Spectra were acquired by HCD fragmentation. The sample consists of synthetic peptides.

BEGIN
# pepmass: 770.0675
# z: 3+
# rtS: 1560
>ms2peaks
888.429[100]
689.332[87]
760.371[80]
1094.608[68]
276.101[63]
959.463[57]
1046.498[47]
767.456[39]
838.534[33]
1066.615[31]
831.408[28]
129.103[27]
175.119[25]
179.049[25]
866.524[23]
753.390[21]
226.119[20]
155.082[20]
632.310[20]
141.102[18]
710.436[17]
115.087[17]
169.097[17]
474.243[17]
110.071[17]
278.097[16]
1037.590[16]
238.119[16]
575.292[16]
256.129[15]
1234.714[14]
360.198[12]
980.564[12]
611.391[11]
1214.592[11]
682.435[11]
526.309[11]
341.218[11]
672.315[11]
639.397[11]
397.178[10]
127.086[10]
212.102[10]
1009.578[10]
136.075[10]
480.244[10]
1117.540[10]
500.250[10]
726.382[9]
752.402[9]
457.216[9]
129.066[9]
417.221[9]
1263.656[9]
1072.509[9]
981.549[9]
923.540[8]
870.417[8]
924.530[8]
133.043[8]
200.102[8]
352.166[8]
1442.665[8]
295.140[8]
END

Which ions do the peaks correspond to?
ion	m/z
y_1	175.119
y_4	360.198
y_5	417.221
y_6	474.243
y_7	575.292
y_8	632.310
y_9	689.332
y_10	760.371
y_11	831.408
y_12	888.429
y_13	959.463
y_13++	480.244
y_14	1046.498
y_15	1117.540
y_16	1214.592
y_20	1442.665
b_6	526.309
b_7	639.397
b_8	710.436
b_9	767.456
b_10	866.524
b_11	923.540
b_12	980.564
b_13	1037.590
b_14	1094.608
y_6-NH3	457.216
y_9-NH3	672.315
y_12-H2O	870.417
a_8	682.435
a_14	1066.615
internal-GP-CO	127.086
internal-AG	129.066
internal-PA-CO	141.102
internal-GP	155.082
internal-PA	169.097
internal-AGA	200.102
internal-GGP	212.102
internal-GPA	226.119
internal-PAS-H2O	238.119
internal-PAS	256.129
internal-LAGV	341.218

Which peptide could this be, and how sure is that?
LGRAGALAGVGGGGPASAGAAGGTGGGGAR (99%)

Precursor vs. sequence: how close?
With a calculated m/z of 770.0670, the error comes to +0.6 ppm.

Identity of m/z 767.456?
m/z 767.456 = b_9; the first 9 residues (LGRAGALAG), charge 1+.